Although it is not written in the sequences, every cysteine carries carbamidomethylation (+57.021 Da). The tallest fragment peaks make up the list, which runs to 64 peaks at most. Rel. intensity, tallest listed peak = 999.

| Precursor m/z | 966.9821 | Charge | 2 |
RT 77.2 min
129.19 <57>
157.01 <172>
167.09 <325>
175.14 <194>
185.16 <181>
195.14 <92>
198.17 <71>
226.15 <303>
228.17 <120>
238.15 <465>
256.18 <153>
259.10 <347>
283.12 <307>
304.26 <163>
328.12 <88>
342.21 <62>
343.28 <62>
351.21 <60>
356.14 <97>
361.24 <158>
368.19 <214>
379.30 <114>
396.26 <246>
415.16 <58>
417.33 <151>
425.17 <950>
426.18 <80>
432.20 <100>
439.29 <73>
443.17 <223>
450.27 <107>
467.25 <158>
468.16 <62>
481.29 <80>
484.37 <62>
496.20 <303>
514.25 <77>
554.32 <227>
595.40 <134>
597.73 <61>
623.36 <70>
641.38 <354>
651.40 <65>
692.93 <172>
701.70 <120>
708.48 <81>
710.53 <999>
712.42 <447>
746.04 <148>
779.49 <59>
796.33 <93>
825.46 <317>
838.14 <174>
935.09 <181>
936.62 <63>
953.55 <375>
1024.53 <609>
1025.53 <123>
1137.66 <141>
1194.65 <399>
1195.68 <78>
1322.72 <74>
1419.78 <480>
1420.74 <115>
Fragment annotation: 175.14 is y1 +R, 304.26 is y2 +E, 417.33 is y3 +I, 554.32 is y4 +H, 641.38 is y5 +S, 712.42 is y6 +A, 825.46 is y7 +L, 953.55 is y8 +Q, 1024.53 is y9 +A, 1137.66 is y10 +L, 1194.65 is y11 +G, 597.73 is y11^2+, 1322.72 is y12 +Q, 1419.78 is y13 +P, 710.53 is y13^2+, 746.04 is y14^2+ +A, 838.14 is y16^2+ +PS, 259.10 is b2 +[Gln->pyro-Glu]-QM[Oxidation], 356.14 is b3 +P, 443.17 is b4 +S, 514.25 is b5 +A, 796.33 is b8 +PQG, 623.36 is y5-H2O, 936.62 is y8-NH3, 425.17 is b4-H2O, 496.20 is b5-H2O, 779.49 is b8-NH3, 328.12 is a3, 415.16 is a4, 1025.53 is y9 13C, 1195.68 is y11 13C, 1420.74 is y13 13C
What it could be: {"[Gln->pyro-Glu]-QM[Oxidation]PSAPQGLAQLASHIER": "firm, 99%"}
Formula: C82H133N25O27S
Monoisotopic mass: 1931.9523 Da
Share of listed intensity explained: 63%
Order not fixed by the main ion series: Q1-M2

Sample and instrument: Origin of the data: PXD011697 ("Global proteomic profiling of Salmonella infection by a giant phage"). Experimental condition: organism: Salmonella enterica serovar Typhimurium; material: cells; medium: M9CA medium with glucose. Protease for the digest: trypsin. Spectra from Orbitrap Fusion Lumos. The fragment scans are low resolution (about ±0.5 m/z).